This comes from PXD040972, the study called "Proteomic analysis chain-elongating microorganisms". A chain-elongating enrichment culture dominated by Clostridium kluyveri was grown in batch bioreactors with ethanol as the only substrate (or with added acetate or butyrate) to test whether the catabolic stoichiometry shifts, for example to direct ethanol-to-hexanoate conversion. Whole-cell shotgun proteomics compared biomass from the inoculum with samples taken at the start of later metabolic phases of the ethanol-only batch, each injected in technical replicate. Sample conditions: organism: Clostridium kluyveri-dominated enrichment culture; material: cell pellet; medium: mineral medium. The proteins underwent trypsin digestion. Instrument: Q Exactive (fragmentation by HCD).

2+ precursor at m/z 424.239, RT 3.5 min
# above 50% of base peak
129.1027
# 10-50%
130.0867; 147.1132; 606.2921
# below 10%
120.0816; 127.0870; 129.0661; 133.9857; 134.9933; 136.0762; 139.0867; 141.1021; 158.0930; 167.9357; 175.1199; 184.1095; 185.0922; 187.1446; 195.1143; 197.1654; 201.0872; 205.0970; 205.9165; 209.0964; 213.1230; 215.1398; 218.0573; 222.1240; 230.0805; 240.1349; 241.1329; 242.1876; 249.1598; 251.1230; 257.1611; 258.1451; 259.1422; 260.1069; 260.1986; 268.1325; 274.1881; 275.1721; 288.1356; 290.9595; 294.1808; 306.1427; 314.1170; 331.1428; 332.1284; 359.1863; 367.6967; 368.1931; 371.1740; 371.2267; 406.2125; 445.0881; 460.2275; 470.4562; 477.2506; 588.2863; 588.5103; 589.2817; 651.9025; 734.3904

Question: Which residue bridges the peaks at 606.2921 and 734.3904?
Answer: Taking the difference yields 128.0983, in agreement with lysine (K), residue mass 128.0950.

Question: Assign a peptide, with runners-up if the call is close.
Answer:
#1 LKEAMQK | 99%

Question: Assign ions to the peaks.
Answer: 129.1027 -> y1-H2O | 130.0867 -> y1-NH3 | 147.1132 -> y1 | 213.1230 -> b4-NH3++ | 242.1876 -> b2 | 257.1611 -> y2-H2O | 258.1451 -> y2-NH3 | 275.1721 -> y2 | 314.1170 -> internal-EAM-H2O | 331.1428 -> internal-AMQ | 332.1284 -> internal-EAM | 359.1863 -> y6-NH3++ | 367.6967 -> y6++ | 371.2267 -> b3 | 406.2125 -> y3 | 460.2275 -> y4-NH3 | 477.2506 -> y4 | 588.2863 -> y5-H2O | 606.2921 -> y5 | 734.3904 -> y6